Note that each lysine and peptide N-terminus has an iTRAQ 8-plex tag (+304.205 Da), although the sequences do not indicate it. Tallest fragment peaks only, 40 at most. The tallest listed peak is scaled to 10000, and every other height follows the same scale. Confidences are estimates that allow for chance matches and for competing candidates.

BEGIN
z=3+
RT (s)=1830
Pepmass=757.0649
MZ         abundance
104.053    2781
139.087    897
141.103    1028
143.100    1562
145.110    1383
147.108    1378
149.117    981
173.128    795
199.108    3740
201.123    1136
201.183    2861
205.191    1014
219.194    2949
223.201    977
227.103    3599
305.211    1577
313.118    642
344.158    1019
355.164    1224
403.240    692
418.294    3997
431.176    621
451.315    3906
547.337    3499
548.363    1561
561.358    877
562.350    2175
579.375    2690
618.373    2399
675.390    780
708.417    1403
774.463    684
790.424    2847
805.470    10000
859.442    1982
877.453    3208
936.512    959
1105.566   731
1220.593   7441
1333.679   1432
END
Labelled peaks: 451.32 -> y1 +K; 579.38 -> y2 +Q; 708.42 -> y3 +E; 805.47 -> y4 +P; 403.24 -> y4++; 936.51 -> y5 +M; 418.29 -> b1 +L; 547.34 -> b2 +E; 618.37 -> b3 +A; 675.39 -> b4 +G; 790.42 -> b5 +D; 877.45 -> b6 +S; 1105.57 -> b8 +ID; 1220.59 -> b9 +D; 1333.68 -> b10 +L; 562.35 -> y2-NH3; 859.44 -> b6-H2O; 173.13 -> internal SI-CO; 199.11 -> internal PE-CO; 201.12 -> internal SI; 227.10 -> internal PE; 431.18 -> internal DSID; 104.05 -> immonium M; 305.21 -> intact tag
Putative IDs: {"LEAGDSIDDLMPEQK": "99%"}
Mods: only the fixed ones
Molecular formula: C83[13C]14H161N23[15N]2O34S
Monoisotopic mass: 2268.1769 Da
Matched intensity: 75%
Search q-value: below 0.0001
Organism: Acanthochromis polyacanthus

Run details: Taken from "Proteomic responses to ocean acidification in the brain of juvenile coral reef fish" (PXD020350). Sample source (organism): Acanthochromis polyacanthus. The sample: material: whole brain; time: juvenile, 5 weeks old; extract: protein, tryptic peptides, SCX fractionated; mixed channels: control and elevated CO2 (short-term, long-term, inter-generational) for sensitive and tolerant parental phenotypes. Digestion was done with trypsin. Acquired on Q Exactive HF.